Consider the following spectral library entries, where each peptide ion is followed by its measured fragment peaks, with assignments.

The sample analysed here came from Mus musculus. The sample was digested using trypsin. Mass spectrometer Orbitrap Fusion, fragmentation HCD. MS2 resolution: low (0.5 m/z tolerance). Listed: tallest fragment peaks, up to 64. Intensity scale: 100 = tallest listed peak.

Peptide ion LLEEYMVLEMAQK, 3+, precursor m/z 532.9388
129.2|20 = y1-H2O
130.1|13
136.1|21 = immonium Y
147.1|17 = y1
185.2|13
199.2|27 = a2
215.1|18
227.1|17 = b2
243.2|32 = b4++
258.2|24 = y2-NH3
259.1|17
275.2|21 = y2
331.1|12
346.3|35 = y3
347.2|8
356.2|10 = b3
360.3|15 = y6++
372.2|18
404.2|14
422.2|21
460.2|11 = y4-NH3
477.3|58 = y4
478.3|15 = y4 isotope
485.3|21 = b4
519.3|11
523.3|11
535.2|20
588.3|17 = y5-H2O
589.2|11
606.3|82 = y5
607.3|28 = y5 isotope
620.4|14 = a5
648.4|31 = b5
649.3|12 = b5 isotope
666.3|14
703.4|9
719.4|100 = y6
720.4|48 = y6 isotope
721.4|16
779.4|21 = b6
780.3|11 = b6 isotope
802.4|3
818.5|35 = y7
819.4|16 = y7 isotope
820.4|7
878.4|9 = b7
879.4|7
949.6|5 = y8
950.5|5
951.5|2
969.5|2
972.4|1
991.6|2 = b8
1006.5|1
1112.5|2 = y9
1113.5|2
1114.5|2
1241.6|1 = y10
Confidence: firm

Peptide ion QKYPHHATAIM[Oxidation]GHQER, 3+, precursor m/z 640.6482
128.0|1
129.1|11 = b2++
136.0|2
157.1|1
166.1|2
175.0|4 = y1
209.1|3
235.1|3
239.1|5 = b2-H2O
240.1|4
257.1|5 = b2
275.1|3
313.5|3
355.9|7
373.4|7
374.2|3
385.1|3
387.3|5
403.1|5 = b3-NH3
423.2|9 = y11+++
432.3|6 = y3
443.8|7 = y7++
473.9|5
495.1|4
500.5|7
509.0|17 = b9-H2O++
534.2|8
548.2|7
555.5|10 = y14+++
566.0|9
613.7|40
626.4|17 = y5
634.9|100 = prec-H2O+++
635.6|12
702.5|12 = y12++
709.1|6
742.2|4
751.0|14 = y13++
773.3|13 = y6
774.5|6
800.6|7
808.9|3 = b14++
822.4|4
832.5|9 = y14++
833.5|4
837.6|3
916.3|2
920.7|2
957.4|3 = y8
994.4|5
995.4|2
998.5|2
1017.5|4 = b9-NH3
1018.5|2 = b9-NH3 isotope
1058.5|5 = y9
1059.7|4
1065.5|3
1070.6|1
1129.5|4 = y10
1130.5|7
1175.8|1
1202.6|2
1266.7|1 = y11
Confidence: firm

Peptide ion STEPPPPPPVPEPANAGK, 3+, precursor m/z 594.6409
129.1|11 = y1-H2O
143.1|5
171.1|25 = b2-H2O
189.1|9 = b2
195.1|8 = y4++
199.1|19
227.1|26
243.5|21
244.2|7
279.3|7 = y6++
292.3|12
294.2|6
300.1|19 = b3-H2O
305.3|23 = b6++
353.6|30
354.2|20
389.2|17 = y4
392.4|53 = y8++
402.4|25 = b8++
415.2|5 = b4
460.2|11 = y5
486.3|6
488.3|26
489.3|8
512.2|22 = b5
539.1|26 = y11++
557.3|90 = y6
558.3|30 = y6 isotope
609.3|29 = b6
610.3|12 = b6 isotope
636.1|26 = y13++
682.4|27
683.4|12
684.7|21 = y14++
706.3|19 = b7
733.2|11 = y15++
738.3|9
783.4|100 = y8
784.4|48 = y8 isotope
785.4|13
803.4|5 = b8
812.5|3
815.6|3
834.6|3
873.5|3
882.4|6
949.5|4
975.6|3
976.5|3
979.5|18 = y10
980.5|10 = y10 isotope
981.5|6
1001.5|2
1045.6|1
1076.6|12 = y11
1077.6|9 = y11 isotope
1078.6|2
1173.6|5 = y12
1174.6|4 = y12 isotope
1175.6|1
1270.7|4 = y13
1271.7|3 = y13 isotope
1272.6|1
Confidence: firm

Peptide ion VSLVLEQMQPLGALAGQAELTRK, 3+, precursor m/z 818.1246
129.1|9 = y1-H2O
136.1|7
159.0|7 = a2
175.1|6
185.2|17
187.1|11 = b2
213.1|15
243.2|8
258.1|12
260.1|9
282.3|57 = b3-H2O
283.2|10
300.2|41 = b3
371.2|34 = a4
372.2|8
388.2|9
395.3|8
399.3|20 = b4
413.4|13
484.3|5 = a5
499.3|5 = y4-H2O
502.3|5
512.4|7 = b5
517.4|11 = y4
524.3|6
598.5|5
607.6|9
608.5|7
628.4|7 = y5-H2O
630.3|8
641.4|6 = b6
650.4|7
713.1|71 = y14++
714.1|18
737.4|11
768.3|29
769.3|18
777.2|21 = y15++
808.4|11
842.7|37 = y16++
843.6|13
897.9|25
898.7|19
902.5|23 = y8
906.4|22 = y17++
907.2|34
971.3|70 = y18++
972.2|25
973.6|26 = y9
1027.9|100 = y19++
1028.7|42
1045.8|10
1077.4|31 = y20++
1078.5|12
1086.7|15 = y10
1133.9|9 = y21++
1157.7|6 = y11
1158.7|6 = y11 isotope
1214.7|16 = y12
1215.7|14 = y12 isotope
1328.7|6
1424.8|27 = y14
1425.8|22 = y14 isotope
1426.8|8
Confidence: firm